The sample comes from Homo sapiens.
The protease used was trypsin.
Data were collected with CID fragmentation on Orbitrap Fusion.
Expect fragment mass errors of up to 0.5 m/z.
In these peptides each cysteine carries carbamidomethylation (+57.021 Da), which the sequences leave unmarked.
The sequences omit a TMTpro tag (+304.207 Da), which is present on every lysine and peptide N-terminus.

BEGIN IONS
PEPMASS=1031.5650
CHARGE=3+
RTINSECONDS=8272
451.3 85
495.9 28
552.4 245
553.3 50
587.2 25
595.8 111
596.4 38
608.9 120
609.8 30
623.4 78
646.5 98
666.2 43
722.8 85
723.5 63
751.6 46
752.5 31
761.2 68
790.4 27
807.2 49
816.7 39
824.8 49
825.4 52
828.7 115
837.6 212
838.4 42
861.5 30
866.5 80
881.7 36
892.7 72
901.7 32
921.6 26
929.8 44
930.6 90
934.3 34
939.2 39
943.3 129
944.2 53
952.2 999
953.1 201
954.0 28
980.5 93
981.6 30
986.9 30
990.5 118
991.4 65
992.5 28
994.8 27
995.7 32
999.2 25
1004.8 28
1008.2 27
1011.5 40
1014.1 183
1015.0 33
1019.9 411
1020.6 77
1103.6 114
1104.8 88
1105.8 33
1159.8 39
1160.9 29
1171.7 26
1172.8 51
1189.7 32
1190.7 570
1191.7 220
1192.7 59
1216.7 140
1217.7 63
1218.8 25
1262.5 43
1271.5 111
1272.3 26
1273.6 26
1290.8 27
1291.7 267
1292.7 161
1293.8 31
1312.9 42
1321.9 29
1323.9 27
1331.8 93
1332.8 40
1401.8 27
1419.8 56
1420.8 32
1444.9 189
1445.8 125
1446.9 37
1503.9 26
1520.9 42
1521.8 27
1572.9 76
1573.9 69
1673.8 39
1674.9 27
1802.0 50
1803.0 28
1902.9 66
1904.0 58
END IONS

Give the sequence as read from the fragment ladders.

Since the precursor at m/z 1031.5650 has charge 3+, its neutral mass is 3091.673 Da.

y series | from C-terminus | start H2O + H+ (19.018):
y1 451.3: +432.3 = K(+304.21)
y2 552.4: +101.1 = T
y3 623.4: +71.0 = A
y4 751.6: +128.2 = Q
y5 866.5: +114.9 = D
y6 980.5: +114.0 = N
y8 1190.7: +210.2 = a gap that fits L/I + P (order open)
y9 1291.7: +101.0 = T
y10 1419.8: +128.1 = Q
y11 1520.9: +101.1 = T
The last y ion falls 1571.8 short of MH+, which corresponds to a gap, left open

b series, read from the N-terminus, beginning at a proton (1.007):
b? 790.4: +789.4 = a gap, left open
b? 861.5: +71.1 = A
b? 990.5: +129.0 = E
b? 1103.6: +113.1 = L/I
b? 1331.8: +228.2 = a gap that fits D + L/I, or E + V, or M + P, or N + N (order open)
b? 1444.9: +113.1 = L/I
b? 1572.9: +128.0 = Q
b? 1673.8: +100.9 = T
b? 1802.0: +128.2 = Q
b? 1902.9: +100.9 = T

Putting the steps together: [gap 789.4]AEL[gap 228.2]LQTQT[gap 210.2]NDQATK. This is not a full sequence. Each L may be isoleucine.

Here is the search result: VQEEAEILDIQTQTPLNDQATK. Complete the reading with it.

- (tmtpro)-VQEE: calculated 789.419, observed 789.4
- LD: calculated 228.111, observed 228.2
- PL: calculated 210.137, observed 210.2
The peptide's calculated mass is 3091.653 Da.

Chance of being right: 99%
Annotation: {"y1": 451.3, "y2": 552.4, "y2 M+1": 553.3, "y8^2": 595.8, "b8^2": 608.9, "y3": 623.4, "y9^2": 646.5, "b10^2": 722.8, "y4": 751.6, "b4": 790.4, "b12-18^2": 828.7, "b12^2": 837.6, "b5": 861.5, "y5": 866.5, "y13^2": 881.7, "b13^2": 901.7, "y14^2": 939.2, "b14-18^2": 943.3, "b14^2": 952.2, "y6": 980.5, "y6 M+1": 981.6, "b6": 990.5, "b6 M+1": 991.4, "y15^2": 995.7, "b7": 1103.6, "b7 M+1": 1104.8, "b18^2": 1171.7, "y8-18": 1172.8, "y8": 1190.7, "y8 M+1": 1191.7, "b8 or y19^2": 1216.7, "b20^2": 1271.5, "y9": 1291.7, "y9 M+1": 1292.7, "b21^2": 1321.9, "b9": 1331.8, "b9 M+1": 1332.8, "y10-18": 1401.8, "y10": 1419.8, "y10 M+1": 1420.8, "b10": 1444.9, "b10 M+1": 1445.8, "y11": 1520.9, "y11 M+1": 1521.8, "b11": 1572.9, "b11 M+1": 1573.9, "b12": 1673.8, "b12 M+1": 1674.9, "b13": 1802.0, "b13 M+1": 1803.0, "b14": 1902.9, "b14 M+1": 1904.0}